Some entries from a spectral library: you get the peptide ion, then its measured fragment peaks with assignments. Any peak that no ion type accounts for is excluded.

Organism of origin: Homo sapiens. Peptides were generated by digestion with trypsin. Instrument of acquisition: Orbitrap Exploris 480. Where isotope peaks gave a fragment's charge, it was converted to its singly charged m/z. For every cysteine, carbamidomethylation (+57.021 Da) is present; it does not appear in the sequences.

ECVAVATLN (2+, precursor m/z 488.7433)
133.061; 100 <y1+>
228.135; 5 <y2-H2O+>
229.118; 11 <y2-NH3+>
246.146; 11 <y2+>
272.070; 8 <b2-H2O+>
290.079; 11 <b2+>
371.139; 10 <b3-H2O+>
389.153; 8 <b3+>
430.213; 7 <internal CVAV>
442.177; 13 <b4-H2O+>
460.187; 20 <b4+>
541.241; 7 <b5-H2O+>
559.256; 15 <b5+>
713.327; 14 <b7-H2O+>
ID confidence: 0.99

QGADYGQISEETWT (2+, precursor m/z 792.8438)
136.076; 12 <Imm-Y>
159.091; 100 <Imm-W>
288.134; 11 <y2-H2O+>
306.145; 15 <y2+>
346.124; 4 <internal SEE>
355.126; 9 <b4-NH3+>
372.154; 4 <b4+>
518.195; 8 <b5-NH3+>
575.216; 4 <b6-NH3+>
592.235; 5 <b6+>
702.286; 4 <b7-H2O+>
703.265; 11 <b7-NH3+>
720.301; 6 <b7+>
815.373; 5 <b8-H2O+>
816.357; 14 <b8-NH3+>
833.375; 15 <b8+>
920.411; 4 <b9+>
1031.457; 7 <b10-H2O+>
1049.458; 7 <b10+>
1160.481; 7 <b11-H2O+>
1178.499; 8 <b11+>
1261.531; 18 <b12-H2O+>
1279.550; 6 <b12+>
ID confidence: 0.99